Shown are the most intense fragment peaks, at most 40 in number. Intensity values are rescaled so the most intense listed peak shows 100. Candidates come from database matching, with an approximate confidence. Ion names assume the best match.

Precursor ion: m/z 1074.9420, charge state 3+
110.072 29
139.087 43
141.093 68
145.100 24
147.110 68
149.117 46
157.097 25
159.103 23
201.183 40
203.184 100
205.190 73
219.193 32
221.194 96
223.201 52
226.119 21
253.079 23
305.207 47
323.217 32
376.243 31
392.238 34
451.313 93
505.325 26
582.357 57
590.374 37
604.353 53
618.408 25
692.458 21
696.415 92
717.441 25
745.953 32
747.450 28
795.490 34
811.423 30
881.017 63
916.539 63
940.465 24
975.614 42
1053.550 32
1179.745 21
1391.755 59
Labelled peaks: 451.313 (y1); 696.415 (b7++); 881.017 (b11++); 916.539 (b12++); 1391.755 (y10); 582.357 (y2); 590.374 (b5++); 392.238 (b1); 795.490 (b9++); 745.953 (b8++); 1053.550 (y6); 811.423 (y4); 747.450 (b4); 505.325 (b2); 157.097 (int. VG); 618.408 (b3); 940.465 (y5); 226.119 (int. APG); 1179.745 (b5)
Proposed peptide: [+304.2054]-SILEK[+304.2054]PDVVGNAPGAILENDMK[+304.2054]
P(correct): 99%
Formula: C121[13C]21H240N35[15N]3O43S; Precursor mass error: -1.7 ppm; Matched intensity: 45%; Bond coverage: 15 of 21; From protein: Uncharacterized protein (C7M84_008995, A0A3R7MC62); Species: Penaeus vannamei; Neutral mass: 3221.804 Da; Residues whose order the peaks leave open: P6-D7, G10-N11, P13-I16, N19-D20

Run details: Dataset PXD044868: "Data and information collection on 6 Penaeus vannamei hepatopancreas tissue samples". The biological source of the sample is Penaeus vannamei. Recorded for this sample: material: hepatopancreas; treatment: white spot syndrome virus infection; time: 12 h post infection. Enzyme: trypsin. Data were collected on Q Exactive HF.